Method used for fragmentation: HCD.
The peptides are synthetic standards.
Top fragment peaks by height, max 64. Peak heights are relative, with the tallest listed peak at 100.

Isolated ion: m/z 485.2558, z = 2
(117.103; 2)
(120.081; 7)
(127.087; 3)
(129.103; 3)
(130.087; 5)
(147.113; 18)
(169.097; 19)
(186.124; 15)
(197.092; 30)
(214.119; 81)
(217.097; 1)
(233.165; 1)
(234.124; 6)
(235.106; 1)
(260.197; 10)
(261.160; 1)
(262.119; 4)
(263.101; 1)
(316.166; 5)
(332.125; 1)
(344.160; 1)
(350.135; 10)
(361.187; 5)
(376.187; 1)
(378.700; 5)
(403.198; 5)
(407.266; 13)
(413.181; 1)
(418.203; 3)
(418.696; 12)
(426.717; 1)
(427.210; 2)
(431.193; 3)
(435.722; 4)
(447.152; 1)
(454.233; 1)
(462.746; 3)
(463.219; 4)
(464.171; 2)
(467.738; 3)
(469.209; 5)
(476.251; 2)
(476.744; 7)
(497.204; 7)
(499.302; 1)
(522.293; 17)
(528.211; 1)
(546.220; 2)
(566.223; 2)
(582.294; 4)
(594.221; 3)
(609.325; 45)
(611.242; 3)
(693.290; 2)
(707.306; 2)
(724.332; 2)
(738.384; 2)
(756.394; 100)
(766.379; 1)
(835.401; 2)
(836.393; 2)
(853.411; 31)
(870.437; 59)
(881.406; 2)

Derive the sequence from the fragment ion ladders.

The uncharged mass of the precursor at m/z 485.2558 (2+) is 968.497 Da.

Reading the y ions from the C-terminus, with water plus a proton (19.018) as the start:
y1 147.113: +128.095 = K
y2 260.197: +113.084 = L/I
y3 407.266: +147.069 = F
y4 522.293: +115.027 = D
y5 609.325: +87.032 = S
y6 756.394: +147.069 = F
y7 870.437: +114.043 = N
Remainder from the last y ion to MH+: 99.07 = V

b ladder, read from the N-terminal end, beginning with a proton (1.007):
b2 214.119: +213.112 = a gap that could be G + R, or N + V
b3 361.187: +147.068 = F

Calculated mass 968.497 Da; matched peptide VNFSDFIK. Note that the steps do not separate L from I.

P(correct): 0.99
Fragment annotation: {"147.113": "y1 +K", "260.197": "y2 +I", "407.266": "y3 +F", "522.293": "y4 +D", "609.325": "y5 +S", "756.394": "y6 +F", "378.700": "y6 2+", "870.437": "y7 +N", "435.722": "y7 2+", "214.119": "b2 +VN", "361.187": "b3 +F", "129.103": "y1-H2O", "130.087": "y1-NH3", "738.384": "y6-H2O", "853.411": "y7-NH3", "426.717": "y7-H2O 2+", "427.210": "y7-NH3 2+", "197.092": "b2-NH3", "344.160": "b3-NH3", "431.193": "b4-NH3", "546.220": "b5-NH3", "693.290": "b6-NH3", "186.124": "a2", "476.251": "precursor-H2O 2+", "476.744": "precursor-NH3 2+", "217.097": "internal-FS-H2O", "233.165": "internal-FI-CO", "234.124": "internal-NF-CO", "235.106": "internal-FS", "261.160": "internal-FI", "262.119": "internal-NF", "263.101": "internal-DF", "332.125": "internal-FSD-H2O", "350.135": "internal-FSD", "376.187": "internal-DFI", "463.219": "internal-SDFI", "497.204": "internal-FSDF", "120.081": "immonium F"}